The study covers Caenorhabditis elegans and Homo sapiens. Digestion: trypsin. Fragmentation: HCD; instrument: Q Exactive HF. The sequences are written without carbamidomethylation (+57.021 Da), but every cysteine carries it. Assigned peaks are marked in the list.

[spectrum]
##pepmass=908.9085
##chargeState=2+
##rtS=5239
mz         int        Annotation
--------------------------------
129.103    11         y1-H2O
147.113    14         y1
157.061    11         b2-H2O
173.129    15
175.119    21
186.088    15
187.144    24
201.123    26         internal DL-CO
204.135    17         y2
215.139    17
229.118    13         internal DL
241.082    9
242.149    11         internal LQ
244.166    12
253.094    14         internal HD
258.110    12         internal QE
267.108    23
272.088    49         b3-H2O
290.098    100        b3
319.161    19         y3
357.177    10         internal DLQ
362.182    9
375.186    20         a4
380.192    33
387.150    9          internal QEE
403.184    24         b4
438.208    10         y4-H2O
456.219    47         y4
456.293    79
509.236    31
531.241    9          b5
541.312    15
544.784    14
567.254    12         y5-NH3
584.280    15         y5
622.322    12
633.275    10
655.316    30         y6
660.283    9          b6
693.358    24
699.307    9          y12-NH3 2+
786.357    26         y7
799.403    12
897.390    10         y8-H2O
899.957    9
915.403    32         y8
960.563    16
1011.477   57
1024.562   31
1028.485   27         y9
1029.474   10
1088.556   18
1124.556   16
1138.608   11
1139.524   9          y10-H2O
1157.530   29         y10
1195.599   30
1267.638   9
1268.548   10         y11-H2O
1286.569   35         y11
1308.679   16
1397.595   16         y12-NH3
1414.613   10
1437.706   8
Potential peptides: {"SSDLQEELEMAQHDGK": "99%"}
Formula: C73H117N21O31S
Error: +4.4 ppm
Matched intensity: 53%
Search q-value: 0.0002
Organism: Caenorhabditis elegans
Observed mass: 1815.802 Da